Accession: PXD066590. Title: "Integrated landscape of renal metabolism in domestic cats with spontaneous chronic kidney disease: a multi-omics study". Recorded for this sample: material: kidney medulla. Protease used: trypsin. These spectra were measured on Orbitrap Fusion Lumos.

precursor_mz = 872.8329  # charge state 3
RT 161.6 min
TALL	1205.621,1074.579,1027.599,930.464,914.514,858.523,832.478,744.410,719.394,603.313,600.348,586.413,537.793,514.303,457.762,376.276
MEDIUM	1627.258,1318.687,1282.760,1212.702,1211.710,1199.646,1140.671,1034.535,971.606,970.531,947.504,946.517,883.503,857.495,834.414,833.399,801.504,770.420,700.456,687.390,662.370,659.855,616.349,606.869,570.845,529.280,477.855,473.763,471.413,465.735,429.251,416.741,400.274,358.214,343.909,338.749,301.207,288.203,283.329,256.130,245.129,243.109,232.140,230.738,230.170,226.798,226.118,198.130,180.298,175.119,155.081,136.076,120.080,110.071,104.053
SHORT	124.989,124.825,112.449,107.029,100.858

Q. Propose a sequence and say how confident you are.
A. [+229.1629]-AVFN[+0.9840]GLNQMIVVELGTNPLK[+229.1629] (very strong)

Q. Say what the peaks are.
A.
376.276 y1
586.413 y3
700.456 y4
801.504 y5
858.523 y6
971.606 y7
301.207 b1
400.274 b2
662.370 b4
719.394 b5
832.478 b6
946.517 b7
1074.579 b8
1205.621 b9
104.053 imm M
120.080 imm F
230.170 intact tag

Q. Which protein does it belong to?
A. Decorin (DCN, A0ABI7XAI6), residues 169 to 188.

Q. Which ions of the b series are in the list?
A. b1, b2, b4, b5, b6, b7, b8 and b9.

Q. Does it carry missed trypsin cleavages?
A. No missed sites.